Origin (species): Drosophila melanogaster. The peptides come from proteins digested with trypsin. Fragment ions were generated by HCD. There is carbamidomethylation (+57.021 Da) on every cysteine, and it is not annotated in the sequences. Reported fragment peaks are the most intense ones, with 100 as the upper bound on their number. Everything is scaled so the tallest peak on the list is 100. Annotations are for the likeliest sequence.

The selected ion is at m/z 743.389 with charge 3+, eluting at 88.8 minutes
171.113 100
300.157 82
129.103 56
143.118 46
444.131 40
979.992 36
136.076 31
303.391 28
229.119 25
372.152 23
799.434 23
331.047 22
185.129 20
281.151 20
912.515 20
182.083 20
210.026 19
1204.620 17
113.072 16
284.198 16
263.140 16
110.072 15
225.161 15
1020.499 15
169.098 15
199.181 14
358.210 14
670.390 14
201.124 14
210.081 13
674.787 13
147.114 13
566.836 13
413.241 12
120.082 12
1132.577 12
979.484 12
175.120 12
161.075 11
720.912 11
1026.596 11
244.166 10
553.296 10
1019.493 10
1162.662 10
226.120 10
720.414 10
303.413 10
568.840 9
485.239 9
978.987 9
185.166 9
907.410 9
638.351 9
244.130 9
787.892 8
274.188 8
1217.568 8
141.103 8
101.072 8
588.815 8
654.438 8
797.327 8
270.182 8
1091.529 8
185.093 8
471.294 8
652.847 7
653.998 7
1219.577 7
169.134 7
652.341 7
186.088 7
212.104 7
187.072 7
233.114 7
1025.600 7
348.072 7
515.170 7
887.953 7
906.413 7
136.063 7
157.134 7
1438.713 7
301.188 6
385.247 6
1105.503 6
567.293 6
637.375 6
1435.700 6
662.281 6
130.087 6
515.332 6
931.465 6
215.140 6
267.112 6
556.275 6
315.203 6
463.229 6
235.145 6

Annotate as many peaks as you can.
{"y1 +K": 147.114, "y2 +P": 244.166, "y3 +G": 301.188, "y4 +G": 358.210, "y5 +I": 471.294, "y7 +AQ": 670.390, "y8 +E": 799.434, "y9 +I": 912.515, "y10 +L": 1025.600, "y11 +H": 1162.662, "y14^2 +HCD": 787.892, "y16^2 +TV": 887.953, "y17^2 +S": 931.465, "y18^2 +P": 979.992, "b2 +VA": 171.113, "b3 +V": 270.182, "y1-H2O": 129.103, "y1-NH3": 130.087, "a2": 143.118, "int GGP": 212.104, "imm Q": 101.072, "imm H": 110.072}

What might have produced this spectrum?
VAVPSTVHCDHLIEAQIGGPK - 99%